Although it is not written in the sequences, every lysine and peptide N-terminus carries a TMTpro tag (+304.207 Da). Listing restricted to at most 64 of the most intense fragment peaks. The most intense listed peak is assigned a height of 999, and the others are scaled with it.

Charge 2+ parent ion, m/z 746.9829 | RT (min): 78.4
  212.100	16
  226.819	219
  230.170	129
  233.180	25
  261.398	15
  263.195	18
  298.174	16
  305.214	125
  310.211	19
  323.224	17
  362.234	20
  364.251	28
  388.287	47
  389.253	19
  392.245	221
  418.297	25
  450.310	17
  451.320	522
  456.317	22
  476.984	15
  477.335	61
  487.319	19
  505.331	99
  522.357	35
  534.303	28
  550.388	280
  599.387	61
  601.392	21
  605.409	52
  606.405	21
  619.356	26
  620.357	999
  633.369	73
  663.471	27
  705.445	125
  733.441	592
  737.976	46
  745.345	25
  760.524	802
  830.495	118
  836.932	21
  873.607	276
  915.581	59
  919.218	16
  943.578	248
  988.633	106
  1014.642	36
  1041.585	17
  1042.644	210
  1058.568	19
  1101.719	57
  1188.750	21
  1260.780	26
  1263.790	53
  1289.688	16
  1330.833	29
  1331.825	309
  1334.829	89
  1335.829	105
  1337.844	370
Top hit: SIDLPIVK
P(correct): 0.99
Other contenders: -
Mods: only the fixed ones; Molecular formula: C57[13C]14H123N11[15N]4O18; Precursor error: -0.6 ppm; Matched intensity: 71%; Source protein: Ribosomal-protein-alanine acetyltransferase (Bd2558, Q6MK55)
What each peak is:
305.214  tag ion
310.211  internal PIV
364.251  a1+
392.245  b1+
451.320  y1+
477.335  a2+
487.319  b2-H2O+
505.331  b2+
550.388  y2+
620.357  b3+
663.471  y3+
705.445  a4+
733.441  b4+
737.976  precursor-H2O++
760.524  y4+
830.495  b5+
873.607  y5+
915.581  a6+
943.578  b6+
988.633  y6+
1042.644  b7+
1101.719  y7+

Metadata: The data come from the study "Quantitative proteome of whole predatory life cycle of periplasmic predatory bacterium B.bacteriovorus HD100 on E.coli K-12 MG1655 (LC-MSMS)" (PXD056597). Source organism: Bdellovibrio bacteriovorus HD100. Conditions of this sample: strain: HD100 and K-12 MG1655; material: cell pellet; genotype: wild type; medium: Ca/HEPES buffer. Protease used: trypsin. Instrument | Orbitrap Fusion Lumos.